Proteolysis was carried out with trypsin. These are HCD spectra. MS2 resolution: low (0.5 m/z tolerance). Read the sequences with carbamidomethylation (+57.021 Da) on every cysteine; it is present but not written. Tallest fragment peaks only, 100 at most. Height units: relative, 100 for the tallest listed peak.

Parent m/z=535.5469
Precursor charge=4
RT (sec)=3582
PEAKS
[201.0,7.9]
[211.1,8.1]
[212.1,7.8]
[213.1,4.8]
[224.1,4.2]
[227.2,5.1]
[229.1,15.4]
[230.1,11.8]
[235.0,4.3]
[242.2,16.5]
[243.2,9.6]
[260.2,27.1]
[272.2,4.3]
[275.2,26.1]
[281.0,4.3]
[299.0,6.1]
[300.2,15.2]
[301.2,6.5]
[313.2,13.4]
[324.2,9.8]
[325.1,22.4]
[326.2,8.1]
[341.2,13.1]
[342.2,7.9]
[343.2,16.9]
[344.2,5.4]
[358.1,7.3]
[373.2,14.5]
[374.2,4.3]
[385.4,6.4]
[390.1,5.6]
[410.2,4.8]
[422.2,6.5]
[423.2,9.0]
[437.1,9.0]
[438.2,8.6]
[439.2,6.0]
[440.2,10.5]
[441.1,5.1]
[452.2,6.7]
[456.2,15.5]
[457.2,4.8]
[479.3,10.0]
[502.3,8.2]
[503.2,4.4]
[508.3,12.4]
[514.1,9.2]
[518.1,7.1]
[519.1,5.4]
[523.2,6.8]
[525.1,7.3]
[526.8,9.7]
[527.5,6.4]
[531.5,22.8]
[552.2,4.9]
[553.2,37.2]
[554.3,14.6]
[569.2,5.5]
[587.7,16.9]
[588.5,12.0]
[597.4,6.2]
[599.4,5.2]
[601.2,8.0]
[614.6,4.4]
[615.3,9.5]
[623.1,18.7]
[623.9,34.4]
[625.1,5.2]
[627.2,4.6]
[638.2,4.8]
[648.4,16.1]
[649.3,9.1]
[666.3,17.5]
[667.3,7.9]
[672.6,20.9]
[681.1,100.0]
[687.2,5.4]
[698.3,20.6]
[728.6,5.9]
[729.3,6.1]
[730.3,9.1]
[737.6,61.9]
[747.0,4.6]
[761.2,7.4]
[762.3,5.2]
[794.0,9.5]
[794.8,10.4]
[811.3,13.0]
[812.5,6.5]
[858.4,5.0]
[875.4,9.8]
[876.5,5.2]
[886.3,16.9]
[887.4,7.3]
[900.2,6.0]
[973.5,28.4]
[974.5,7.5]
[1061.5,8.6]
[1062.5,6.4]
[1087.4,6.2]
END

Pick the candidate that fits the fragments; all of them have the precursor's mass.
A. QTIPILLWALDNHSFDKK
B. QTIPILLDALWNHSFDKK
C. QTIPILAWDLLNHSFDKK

Final answer: B, QTIPILLDALWNHSFDKK. Ion types: b and y; matched: 17 for A, 19 for B and 14 for C.

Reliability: 99%
Assigned peaks:
m/z 275.2: y2
m/z 390.1: y3
m/z 875.4: y7
m/z 1061.5: y8
m/z 587.7: y9^2+
m/z 623.1: y10^2+
m/z 681.1: y11^2+
m/z 737.6: y12^2+
m/z 794.0: y13^2+
m/z 343.2: b3
m/z 440.2: b4
m/z 553.2: b5
m/z 666.3: b6
m/z 325.1: b3-18
m/z 423.2: b4-17
m/z 648.4: b6-18
m/z 554.3: b5 M+1
m/z 667.3: b6 M+1
m/z 1062.5: y8 M+1